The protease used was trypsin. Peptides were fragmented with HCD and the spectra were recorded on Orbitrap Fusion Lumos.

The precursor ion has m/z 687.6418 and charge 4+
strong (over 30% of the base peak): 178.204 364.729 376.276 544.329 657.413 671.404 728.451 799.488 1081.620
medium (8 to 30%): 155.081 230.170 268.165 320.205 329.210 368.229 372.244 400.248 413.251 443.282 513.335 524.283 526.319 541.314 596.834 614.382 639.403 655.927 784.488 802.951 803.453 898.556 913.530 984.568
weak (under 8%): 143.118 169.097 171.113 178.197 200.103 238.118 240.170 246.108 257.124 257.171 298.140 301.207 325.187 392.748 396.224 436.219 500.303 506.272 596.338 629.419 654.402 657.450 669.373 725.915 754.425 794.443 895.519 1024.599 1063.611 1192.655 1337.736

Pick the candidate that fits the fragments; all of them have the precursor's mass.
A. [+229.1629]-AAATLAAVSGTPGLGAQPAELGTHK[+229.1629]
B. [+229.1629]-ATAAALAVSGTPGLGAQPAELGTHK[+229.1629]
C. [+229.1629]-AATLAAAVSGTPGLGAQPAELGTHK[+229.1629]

A

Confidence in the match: 0.99
Annotation: AV-CO internal (143.118), PG internal (155.081), PA internal (169.097), AV internal (171.113), AQ internal (200.103), tag ion (230.170), SGT internal (246.108), GAQ internal (257.124), y2^2 (257.171), PGL internal (268.165), PAE internal (298.140), b1 (301.207), PGLG internal (325.187), b2 (372.244), y1 (376.276), y5^2 (392.748), PGLGA internal (396.224), b3 (443.282), y2 (513.335), PGLGAQ internal (524.283), b4-H2O (526.319), y8^2 (541.314), b4 (544.329), y9-H2O^2 (596.338), y9-NH3^2 (596.834), y3 (614.382), a5 (629.419), b5-H2O (639.403), b5 (657.413), y11^2 (669.373), y4 (671.404), y12^2 (725.915), b6 (728.451), y13^2 (754.425), y5 (784.488), y14-NH3^2 (794.443), b7 (799.488), y14^2 (802.951), y14^2 iso1 (803.453), y6-H2O (895.519), b8 (898.556), y6 (913.530), y7 (984.568), b10-H2O (1024.599), y8-H2O (1063.611), y8 (1081.620), y9-NH3 (1192.655), y11 (1337.736)